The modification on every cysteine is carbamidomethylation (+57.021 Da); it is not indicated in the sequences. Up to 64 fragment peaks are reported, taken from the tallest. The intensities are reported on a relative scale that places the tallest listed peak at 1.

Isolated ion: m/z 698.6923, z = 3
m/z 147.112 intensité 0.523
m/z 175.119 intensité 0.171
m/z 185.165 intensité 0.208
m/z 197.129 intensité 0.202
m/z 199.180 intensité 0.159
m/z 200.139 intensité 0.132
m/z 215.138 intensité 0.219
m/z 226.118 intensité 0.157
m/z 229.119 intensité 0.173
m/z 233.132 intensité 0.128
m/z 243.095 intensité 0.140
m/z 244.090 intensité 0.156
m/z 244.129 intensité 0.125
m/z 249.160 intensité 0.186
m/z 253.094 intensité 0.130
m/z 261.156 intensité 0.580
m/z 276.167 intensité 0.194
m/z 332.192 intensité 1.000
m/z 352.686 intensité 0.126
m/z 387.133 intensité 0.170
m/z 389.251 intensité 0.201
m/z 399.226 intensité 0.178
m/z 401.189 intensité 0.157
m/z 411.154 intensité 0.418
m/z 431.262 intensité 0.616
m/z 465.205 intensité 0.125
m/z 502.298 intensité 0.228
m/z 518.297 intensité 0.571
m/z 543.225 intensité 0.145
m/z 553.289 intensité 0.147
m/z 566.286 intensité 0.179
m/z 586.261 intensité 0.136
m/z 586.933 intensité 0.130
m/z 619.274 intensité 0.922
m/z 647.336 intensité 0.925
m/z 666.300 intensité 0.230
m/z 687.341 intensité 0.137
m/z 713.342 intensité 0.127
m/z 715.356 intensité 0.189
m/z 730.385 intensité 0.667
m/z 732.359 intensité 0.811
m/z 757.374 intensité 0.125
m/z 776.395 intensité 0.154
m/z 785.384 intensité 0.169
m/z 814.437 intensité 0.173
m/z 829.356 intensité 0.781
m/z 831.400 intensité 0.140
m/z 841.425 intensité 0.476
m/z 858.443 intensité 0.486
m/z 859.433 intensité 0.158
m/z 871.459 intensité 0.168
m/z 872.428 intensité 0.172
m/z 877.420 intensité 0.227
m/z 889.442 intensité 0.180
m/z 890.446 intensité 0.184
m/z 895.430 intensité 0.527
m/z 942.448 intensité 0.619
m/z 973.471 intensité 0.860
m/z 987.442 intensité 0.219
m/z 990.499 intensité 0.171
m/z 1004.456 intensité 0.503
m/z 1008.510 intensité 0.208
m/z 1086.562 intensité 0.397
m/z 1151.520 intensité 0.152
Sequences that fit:
1. LTEQM[Oxidation]IYLLDQNNAVANK [0.99]
Share of listed intensity explained: 49% | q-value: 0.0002 | Organism: Bdellovibrio bacteriovorus | Residues the ladder does not order: L1-T2, E3-M5
Fragment ions: 147.112 [y(1)], 197.129 [b(2)-H2O], 215.138 [b(2)], 229.119 [internal-LD], 244.129 [y(2)-NH3], 261.156 [y(2)], 332.192 [y(3)], 431.262 [y(4)], 502.298 [y(5)], 619.274 [b(5)], 730.385 [y(7)], 732.359 [b(6)], 841.425 [y(8)-NH3], 858.443 [y(8)], 877.420 [b(7)-H2O], 895.430 [b(7)], 973.471 [y(9)], 990.499 [b(8)-H2O], 1008.510 [b(8)], 1086.562 [y(10)]

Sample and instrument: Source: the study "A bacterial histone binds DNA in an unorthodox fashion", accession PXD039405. Experimental condition: organism: Bdellovibrio bacteriovorus; material: cells; extract: whole cell extract; method: Q Exactive, HCD, 120 min gradient. Proteolytic enzyme: trypsin. Ion dissociation was performed by HCD.